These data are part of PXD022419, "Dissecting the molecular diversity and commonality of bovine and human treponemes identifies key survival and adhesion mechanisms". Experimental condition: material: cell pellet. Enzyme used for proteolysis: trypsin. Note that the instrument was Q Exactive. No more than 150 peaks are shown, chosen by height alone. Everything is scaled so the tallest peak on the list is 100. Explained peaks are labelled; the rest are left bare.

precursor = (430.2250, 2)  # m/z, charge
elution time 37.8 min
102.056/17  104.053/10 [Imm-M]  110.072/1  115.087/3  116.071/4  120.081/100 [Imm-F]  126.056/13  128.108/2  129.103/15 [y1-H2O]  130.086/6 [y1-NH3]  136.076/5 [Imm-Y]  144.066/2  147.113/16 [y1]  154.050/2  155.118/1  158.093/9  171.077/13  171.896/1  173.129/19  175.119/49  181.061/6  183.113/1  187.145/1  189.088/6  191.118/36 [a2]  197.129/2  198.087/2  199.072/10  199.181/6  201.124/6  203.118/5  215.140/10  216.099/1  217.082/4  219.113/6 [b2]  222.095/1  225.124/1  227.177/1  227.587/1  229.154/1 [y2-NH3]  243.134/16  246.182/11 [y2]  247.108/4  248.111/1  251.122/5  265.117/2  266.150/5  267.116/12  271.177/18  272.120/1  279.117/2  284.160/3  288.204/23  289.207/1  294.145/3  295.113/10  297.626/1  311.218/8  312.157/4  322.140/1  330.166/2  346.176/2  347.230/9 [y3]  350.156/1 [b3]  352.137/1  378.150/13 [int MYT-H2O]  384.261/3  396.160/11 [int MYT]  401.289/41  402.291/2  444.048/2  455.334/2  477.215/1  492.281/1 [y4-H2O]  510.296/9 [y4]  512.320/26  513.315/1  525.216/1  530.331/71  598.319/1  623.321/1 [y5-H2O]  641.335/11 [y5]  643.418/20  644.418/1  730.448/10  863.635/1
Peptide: AFMYTVK (prob. 0.99)
Modified residues: none; Molecular formula: C41H62N8O10S; Theoretical neutral mass: 858.4310 Da; Matched intensity: 34%; Bond coverage: 5 of 6; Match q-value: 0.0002; Protein: Glycine/betaine/sarcosine/D-proline reductase family selenoprotein B (HMPREF9195_00486, A0AA87TFR0); Observed mass: 858.435 Da; Order taken from the database: A1-F2